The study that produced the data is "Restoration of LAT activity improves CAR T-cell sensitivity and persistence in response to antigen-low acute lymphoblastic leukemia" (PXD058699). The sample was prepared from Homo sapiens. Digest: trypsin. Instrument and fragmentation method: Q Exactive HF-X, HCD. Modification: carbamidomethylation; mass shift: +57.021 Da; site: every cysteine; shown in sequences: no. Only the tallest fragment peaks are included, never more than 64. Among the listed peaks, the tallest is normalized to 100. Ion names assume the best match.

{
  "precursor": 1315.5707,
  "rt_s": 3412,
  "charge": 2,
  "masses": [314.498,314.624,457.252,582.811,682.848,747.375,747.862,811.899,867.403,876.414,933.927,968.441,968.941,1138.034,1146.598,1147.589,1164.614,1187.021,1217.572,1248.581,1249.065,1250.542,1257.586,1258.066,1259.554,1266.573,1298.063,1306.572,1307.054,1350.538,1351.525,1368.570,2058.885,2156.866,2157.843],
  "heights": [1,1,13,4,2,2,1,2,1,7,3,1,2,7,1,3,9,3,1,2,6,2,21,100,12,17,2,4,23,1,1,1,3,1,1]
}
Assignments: y(4) 457.252; y(10) 1164.614; y(12)(2+) 682.848; y(13)(2+) 747.375; y(14)(2+) 811.899; y(15)(2+) 876.414; y(16)(2+) 933.927; y(20)(2+) 1187.021; y(10)-18 1146.598; y(10)-17 1147.589; y(15)-18(2+) 867.403; y(17)-98(2+) 968.441; y(20)-98(2+) 1138.034; b(18)-17 2156.866; p-98(2+) 1266.573; p-18(2+) 1306.572; p-17(2+) 1307.054; y(17)-98(2+) iso1 968.941
Rank 1: QEPIES[Phospho]DEEEAEPPREVEPGQR 90%
Modifications: phosphorylation on S6
Calculated monoisotopic mass: 2629.1181 Da
Mass error: +3.3 ppm
Backbone bonds with an ion: 8 of 21
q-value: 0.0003
Source protein: Histone deacetylase 4 (HDAC4, P56524)
Residues: 560-581